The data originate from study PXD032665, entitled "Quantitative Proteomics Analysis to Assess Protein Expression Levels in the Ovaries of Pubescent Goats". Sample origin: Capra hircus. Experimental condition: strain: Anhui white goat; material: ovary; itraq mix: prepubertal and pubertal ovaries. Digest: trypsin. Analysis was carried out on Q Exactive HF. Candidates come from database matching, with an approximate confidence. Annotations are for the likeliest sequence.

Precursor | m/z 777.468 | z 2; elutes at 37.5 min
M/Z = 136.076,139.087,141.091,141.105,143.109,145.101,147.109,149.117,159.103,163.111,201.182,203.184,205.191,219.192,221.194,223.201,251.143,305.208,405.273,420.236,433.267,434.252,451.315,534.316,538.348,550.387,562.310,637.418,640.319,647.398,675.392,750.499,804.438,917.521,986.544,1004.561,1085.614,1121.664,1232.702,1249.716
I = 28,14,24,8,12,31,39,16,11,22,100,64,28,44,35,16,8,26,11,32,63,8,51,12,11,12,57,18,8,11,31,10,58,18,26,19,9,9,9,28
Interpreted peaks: 451.315 is y1 +K(+304.21), 550.387 is y2 +V, 637.418 is y3 +S, 750.499 is y4 +L, 1121.664 is y7 +ELE, 433.267 is b1 +(+304.21)-Q, 562.310 is b2 +E, 675.392 is b3 +L, 804.438 is b4 +E, 917.521 is b5 +L, 1004.561 is b6 +S, 986.544 is b6-H2O, 1085.614 is b7-H2O, 405.273 is a1, 534.316 is a2, 647.398 is a3, 305.208 is intact tag
Best candidate: (+304.21)-QELELSVK(+304.21), near certain, 99%
Modified residues: an iTRAQ 8-plex tag on the N-terminus and an iTRAQ 8-plex tag on K8 | Share of listed intensity explained: 43% | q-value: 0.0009 | Protein: UTP--glucose-1-phosphate uridylyltransferase (UGP2, A0A8C2QV41) | Position in protein: 35-42 | Precursor neutral mass: 1552.921 Da | Order not shown by the fragments: none